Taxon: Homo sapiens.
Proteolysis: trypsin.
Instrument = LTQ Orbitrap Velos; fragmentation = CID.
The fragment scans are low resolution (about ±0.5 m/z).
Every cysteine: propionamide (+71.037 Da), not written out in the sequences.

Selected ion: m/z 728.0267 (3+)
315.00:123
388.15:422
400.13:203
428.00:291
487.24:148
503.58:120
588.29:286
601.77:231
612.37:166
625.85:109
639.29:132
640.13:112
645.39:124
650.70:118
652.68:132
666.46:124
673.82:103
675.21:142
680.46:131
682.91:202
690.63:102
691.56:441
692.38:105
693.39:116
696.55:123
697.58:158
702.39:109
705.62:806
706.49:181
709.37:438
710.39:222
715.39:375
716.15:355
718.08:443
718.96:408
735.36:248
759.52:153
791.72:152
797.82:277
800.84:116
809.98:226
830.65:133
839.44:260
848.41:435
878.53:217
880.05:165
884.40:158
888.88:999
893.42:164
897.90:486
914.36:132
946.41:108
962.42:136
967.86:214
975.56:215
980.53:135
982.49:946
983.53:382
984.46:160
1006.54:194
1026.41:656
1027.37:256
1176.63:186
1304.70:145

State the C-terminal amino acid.
Lysine (K).

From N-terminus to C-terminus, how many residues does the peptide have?
Its length is 21 residues.

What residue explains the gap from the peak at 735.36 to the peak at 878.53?
The observed gap, 143.17, agrees with the residue mass of glutamate (E) with methylation, 143.06.

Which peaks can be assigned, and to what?
888.88: b17-H2O++ | 897.90: b17++ | 848.41: b16++ | 388.15: y4 | 715.39: b14-H2O++ | 588.29: y6 | 797.82: b15++ | 839.44: b16-H2O++ | 735.36: y7 | 601.77: y11++ | 809.98: y16++ | 878.53: y8 | 1006.54: y9 | 1176.63: b12 | 893.42: b9 | 759.52: y15++ | 487.24: y5 | 1304.70: b13 | 962.42: b10-H2O | 980.53: b10 | 652.68: b13++ | 645.39: y12++ | 702.39: y13++ | 946.41: b18++

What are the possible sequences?
ITYGETGGNSPVQE(me)FTVPGSK [high]

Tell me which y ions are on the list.
y4, y5, y6, y7, y8, y9, y11, y12, y13, y15 and y16.

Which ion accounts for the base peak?
m/z 888.88 is labelled b17-H2O++, which refers to the first 17 residues (ITYGETGGNSPVQEFTV), charge 2+ after loss of water.

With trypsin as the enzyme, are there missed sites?
None.

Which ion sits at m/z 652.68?
For m/z 652.68, the assignment is b13++: the first 13 residues (ITYGETGGNSPVQ), charge 2+.